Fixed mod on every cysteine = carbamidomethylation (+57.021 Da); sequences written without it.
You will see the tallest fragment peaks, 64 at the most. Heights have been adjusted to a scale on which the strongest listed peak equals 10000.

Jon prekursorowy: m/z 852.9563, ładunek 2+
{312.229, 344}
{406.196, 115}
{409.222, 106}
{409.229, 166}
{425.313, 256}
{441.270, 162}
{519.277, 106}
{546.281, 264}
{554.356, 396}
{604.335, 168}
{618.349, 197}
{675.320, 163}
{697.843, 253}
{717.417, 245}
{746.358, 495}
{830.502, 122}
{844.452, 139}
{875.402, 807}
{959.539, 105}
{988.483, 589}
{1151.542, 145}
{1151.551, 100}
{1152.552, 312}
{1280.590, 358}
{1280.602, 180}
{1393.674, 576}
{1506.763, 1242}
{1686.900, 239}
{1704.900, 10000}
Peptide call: VVLLEYLEAEHAYR (0.99)
Chemical formula: C79H121N19O23; Error: +5.7 ppm; Explained intensity: 89%; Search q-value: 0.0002; Observed mass: 1703.898 Da
Identified fragments: b3 = 312.229, internal-LEY = 406.196, y3 = 409.222, b4 = 425.313, y4 = 546.281, b5 = 554.356, y5 = 675.320, b6 = 717.417, y6 = 746.358, b7 = 830.502, y7 = 875.402, b8 = 959.539, y8 = 988.483, y9 = 1151.551, y10 = 1280.590, y11 = 1393.674, y12 = 1506.763, p = 1704.900

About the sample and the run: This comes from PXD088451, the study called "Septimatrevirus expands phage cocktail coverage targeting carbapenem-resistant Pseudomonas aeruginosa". Protease used: trypsin. Note that the instrument was timsTOF HT.